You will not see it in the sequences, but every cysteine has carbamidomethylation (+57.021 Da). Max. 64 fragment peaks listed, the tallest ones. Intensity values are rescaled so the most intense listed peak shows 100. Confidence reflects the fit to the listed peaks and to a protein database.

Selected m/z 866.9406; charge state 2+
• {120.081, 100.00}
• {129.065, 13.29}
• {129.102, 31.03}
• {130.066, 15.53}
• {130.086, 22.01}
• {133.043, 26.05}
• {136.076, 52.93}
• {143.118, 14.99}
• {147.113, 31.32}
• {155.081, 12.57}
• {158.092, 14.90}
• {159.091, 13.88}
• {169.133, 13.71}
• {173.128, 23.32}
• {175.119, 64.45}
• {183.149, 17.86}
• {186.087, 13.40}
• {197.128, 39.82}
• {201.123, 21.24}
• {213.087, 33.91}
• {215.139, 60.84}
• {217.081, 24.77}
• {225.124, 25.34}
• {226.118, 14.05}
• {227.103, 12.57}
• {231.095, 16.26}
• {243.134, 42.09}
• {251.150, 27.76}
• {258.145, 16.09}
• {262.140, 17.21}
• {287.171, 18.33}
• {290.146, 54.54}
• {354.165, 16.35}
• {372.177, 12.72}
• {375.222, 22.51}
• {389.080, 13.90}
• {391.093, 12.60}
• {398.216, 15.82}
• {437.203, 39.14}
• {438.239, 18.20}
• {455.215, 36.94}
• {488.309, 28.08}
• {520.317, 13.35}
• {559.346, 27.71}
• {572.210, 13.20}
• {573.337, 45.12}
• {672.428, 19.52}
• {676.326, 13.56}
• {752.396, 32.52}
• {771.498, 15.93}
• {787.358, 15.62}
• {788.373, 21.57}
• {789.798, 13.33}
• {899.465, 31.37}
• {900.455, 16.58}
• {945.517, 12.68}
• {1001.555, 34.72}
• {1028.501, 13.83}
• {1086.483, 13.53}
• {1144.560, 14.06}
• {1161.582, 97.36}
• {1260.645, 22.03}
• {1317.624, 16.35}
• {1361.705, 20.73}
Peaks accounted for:
m/z 147.113: y1
m/z 262.140: y2
m/z 375.222: y3
m/z 488.309: y4
m/z 559.346: y5
m/z 672.428: y6
m/z 771.498: y7
m/z 1001.555: y9
m/z 1161.582: y10
m/z 1260.645: y11
m/z 1361.705: y12
m/z 243.134: b2
m/z 372.177: b3
m/z 129.102: y1-H2O
m/z 130.086: y1-NH3
m/z 1144.560: y10-NH3
m/z 225.124: b2-H2O
m/z 354.165: b3-H2O
m/z 455.215: b4-H2O
m/z 215.139: a2
m/z 391.093: internal CN(deam)D
m/z 133.043: immonium C(cam)
Suggested sequence: ELETVCN(deam)DVLALLDK
Match confidence: 0.95
Other contenders: none close
Mods: deamidation on N7; Theoretical neutral mass: 1731.8601 Da; Source protein: 14-3-3 protein eta (Ywhah, P68510); Residues: 92-106; Species: Mus musculus; Neutral mass: 1731.867 Da

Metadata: Origin (species): Mus musculus. Conditions of this sample: genotype: wild type. The proteins had been digested by trypsin. Instrument used: Q Exactive Plus. Fragmentation used: HCD.